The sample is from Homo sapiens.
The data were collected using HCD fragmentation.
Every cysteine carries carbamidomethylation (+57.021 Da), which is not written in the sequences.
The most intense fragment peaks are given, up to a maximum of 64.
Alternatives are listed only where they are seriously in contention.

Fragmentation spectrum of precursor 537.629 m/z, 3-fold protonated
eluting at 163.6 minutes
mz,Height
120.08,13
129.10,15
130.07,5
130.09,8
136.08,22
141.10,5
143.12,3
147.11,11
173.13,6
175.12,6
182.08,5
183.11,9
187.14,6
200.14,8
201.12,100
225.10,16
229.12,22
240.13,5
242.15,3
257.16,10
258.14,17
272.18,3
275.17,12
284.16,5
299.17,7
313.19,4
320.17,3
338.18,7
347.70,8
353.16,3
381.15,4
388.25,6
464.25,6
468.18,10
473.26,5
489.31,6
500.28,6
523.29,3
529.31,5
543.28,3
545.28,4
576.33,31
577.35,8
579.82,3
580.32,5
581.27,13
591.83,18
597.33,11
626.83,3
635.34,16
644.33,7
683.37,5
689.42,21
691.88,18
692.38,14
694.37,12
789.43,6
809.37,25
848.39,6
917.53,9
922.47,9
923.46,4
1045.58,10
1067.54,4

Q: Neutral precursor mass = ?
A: 1609.865 Da; that is (m/z − 1.00728) times 3.

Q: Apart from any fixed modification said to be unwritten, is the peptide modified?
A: None.

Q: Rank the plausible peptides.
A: {"DLISHQDILSTIQK": "confident, 99%"}

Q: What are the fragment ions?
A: 129.10 y1-H2O+, 130.09 y1-NH3+, 147.11 y1+, 201.12 a2+, 225.10 int(SH), 229.12 b2+, 242.15 int(IQ), 257.16 y2-H2O+, 258.14 y2-NH3+, 275.17 y2+, 320.17 int(ISH-H2O), 338.18 int(ISH), 353.16 int(SHQ), 381.15 int(HQD), 388.25 y3+, 468.18 int(SHQD), 489.31 y4+, 523.29 y9++, 576.33 y5+, 591.83 y10++, 626.83 y11-NH3++, 635.34 y11++, 683.37 y12-NH3++, 689.42 y6+, 691.88 y12++, 809.37 b7+, 917.53 y8+, 1045.58 y9+

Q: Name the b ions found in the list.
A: b2 and b7.

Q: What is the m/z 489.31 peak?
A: Assignment for m/z 489.31: y4+, i.e. the last 4 residues (TIQK), charge 1+.

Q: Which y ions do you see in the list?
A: y1, y2, y3, y4, y5, y6, y8, y9, y10, y11 and y12.